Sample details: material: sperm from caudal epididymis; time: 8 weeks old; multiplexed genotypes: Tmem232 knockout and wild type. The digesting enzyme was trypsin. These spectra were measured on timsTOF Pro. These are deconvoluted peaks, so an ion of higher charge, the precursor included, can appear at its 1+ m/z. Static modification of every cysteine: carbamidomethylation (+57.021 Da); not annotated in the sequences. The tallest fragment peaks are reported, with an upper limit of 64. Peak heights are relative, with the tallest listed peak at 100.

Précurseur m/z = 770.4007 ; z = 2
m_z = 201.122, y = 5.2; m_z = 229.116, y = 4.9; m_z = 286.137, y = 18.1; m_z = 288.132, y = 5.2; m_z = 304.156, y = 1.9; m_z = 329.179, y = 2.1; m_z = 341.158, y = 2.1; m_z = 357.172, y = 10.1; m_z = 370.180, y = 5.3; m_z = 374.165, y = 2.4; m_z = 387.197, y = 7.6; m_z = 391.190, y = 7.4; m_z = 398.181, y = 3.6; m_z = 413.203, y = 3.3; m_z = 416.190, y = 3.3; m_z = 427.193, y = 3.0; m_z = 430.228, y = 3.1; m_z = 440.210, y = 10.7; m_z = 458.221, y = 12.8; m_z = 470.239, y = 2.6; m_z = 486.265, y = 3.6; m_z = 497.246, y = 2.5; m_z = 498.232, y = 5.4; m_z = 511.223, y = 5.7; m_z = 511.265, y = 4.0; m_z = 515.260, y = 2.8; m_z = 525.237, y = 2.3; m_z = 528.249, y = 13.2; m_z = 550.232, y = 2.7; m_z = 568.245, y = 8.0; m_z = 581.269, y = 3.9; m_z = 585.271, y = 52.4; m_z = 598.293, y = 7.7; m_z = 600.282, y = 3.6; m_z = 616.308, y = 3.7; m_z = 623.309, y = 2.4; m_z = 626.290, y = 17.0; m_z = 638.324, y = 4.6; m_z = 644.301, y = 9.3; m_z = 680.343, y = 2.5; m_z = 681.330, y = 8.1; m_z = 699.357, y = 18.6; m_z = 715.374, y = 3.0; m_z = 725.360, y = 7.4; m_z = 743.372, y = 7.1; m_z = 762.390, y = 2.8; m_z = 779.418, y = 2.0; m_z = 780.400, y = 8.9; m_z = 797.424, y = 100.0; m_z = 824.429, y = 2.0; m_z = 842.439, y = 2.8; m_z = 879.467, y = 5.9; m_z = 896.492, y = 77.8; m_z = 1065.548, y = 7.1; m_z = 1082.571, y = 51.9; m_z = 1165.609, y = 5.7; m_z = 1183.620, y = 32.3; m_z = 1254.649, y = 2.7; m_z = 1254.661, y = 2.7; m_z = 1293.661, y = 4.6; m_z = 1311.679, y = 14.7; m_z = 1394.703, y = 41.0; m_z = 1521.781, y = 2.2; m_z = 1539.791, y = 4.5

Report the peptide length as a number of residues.
14 residues long.

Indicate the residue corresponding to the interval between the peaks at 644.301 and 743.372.
With a residue mass of 99.068, valine (V) matches the gap of 99.071.

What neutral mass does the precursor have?
Evaluating 2 × (m/z − 1.00728) gives 1538.787 Da.

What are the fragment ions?
201.122 a2, 229.116 b2, 286.137 b3, 288.132 TW internal, 304.156 y2, 329.179 a4, 357.172 b4, 374.165 y3-NH3, 391.190 y3, 416.190 GATW internal, 430.228 a5, 440.210 b5-H2O, 458.221 b5, 486.265 TWVV internal, 511.223 y4-NH3, 528.249 y4, 568.245 y5-NH3, 585.271 y5, 616.308 a6, 626.290 b6-H2O, 644.301 b6, 680.343 y6-H2O, 681.330 y6-NH3, 715.374 a7, 725.360 b7-H2O, 743.372 b7, 779.418 y7-H2O, 780.400 y7-NH3, 797.424 y7, 824.429 b8-H2O, 842.439 b8, 879.467 y8-NH3, 896.492 y8, 1065.548 y9-NH3, 1082.571 y9, 1165.609 y10-H2O, 1183.620 y10, 1254.661 y11, 1293.661 y12-H2O, 1311.679 y12, 1539.791 p

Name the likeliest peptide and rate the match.
DLGATWVVLGHSER (0.99)

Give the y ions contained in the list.
y2, y3, y4, y5, y7, y8, y9, y10, y11 and y12.